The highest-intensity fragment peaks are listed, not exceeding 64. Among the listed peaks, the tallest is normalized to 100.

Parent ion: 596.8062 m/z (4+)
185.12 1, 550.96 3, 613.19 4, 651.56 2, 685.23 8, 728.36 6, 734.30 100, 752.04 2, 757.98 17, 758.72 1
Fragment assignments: none made
Putative IDs: no reliable match
Observed mass: 2383.196 Da

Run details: Species sampled: Homo sapiens. Sample conditions: strain: 293T; material: cell lysate; extract: streptavidin affinity purification. The enzyme used for digestion was trypsin. Note that the instrument was LTQ Orbitrap Velos. Fragment tolerance: 0.5 m/z.